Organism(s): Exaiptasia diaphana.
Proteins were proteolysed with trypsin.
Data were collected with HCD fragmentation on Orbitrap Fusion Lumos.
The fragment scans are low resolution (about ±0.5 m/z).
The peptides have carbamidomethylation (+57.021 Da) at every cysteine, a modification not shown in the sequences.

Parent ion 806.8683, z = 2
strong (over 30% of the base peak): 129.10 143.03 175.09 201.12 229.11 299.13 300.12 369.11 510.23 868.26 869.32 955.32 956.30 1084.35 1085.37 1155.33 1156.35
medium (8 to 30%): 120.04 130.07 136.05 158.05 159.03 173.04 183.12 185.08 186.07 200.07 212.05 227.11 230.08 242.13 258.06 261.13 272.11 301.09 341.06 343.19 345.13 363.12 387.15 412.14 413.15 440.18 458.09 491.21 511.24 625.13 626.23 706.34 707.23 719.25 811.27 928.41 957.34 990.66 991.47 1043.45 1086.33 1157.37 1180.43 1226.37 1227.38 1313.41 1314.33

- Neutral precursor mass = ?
  (m/z − 1.00728) × 2 = 1611.722 Da.

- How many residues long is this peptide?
  Length: 15 residues.

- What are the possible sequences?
  DIASAAESGWDFSTR 0.99

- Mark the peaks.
  - 175.09: y1
- 363.12: y3
- 510.23: y4
- 625.13: y5
- 811.27: y6
- 868.26: y7
- 955.32: y8
- 1084.35: y9
- 1155.33: y10
- 1226.37: y11
- 1313.41: y12
- 229.11: b2
- 300.12: b3
- 387.15: b4
- 458.09: b5
- 158.05: y1-NH3
- 258.06: y2-H2O
- 345.13: y3-H2O
- 369.11: b4-H2O
- 440.18: b5-H2O
- 201.12: a2
- 272.11: a3
- 120.04: immonium F
- 159.03: immonium W
- 869.32: y7 13C
- 956.30: y8 13C
- 1085.37: y9 13C
- 1156.35: y10 13C
- 1227.38: y11 13C
- 1314.33: y12 13C

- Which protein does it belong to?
  Trehalase (A0A913WVV9), residues 311 to 325 (other genes whose proteins hold it: 1).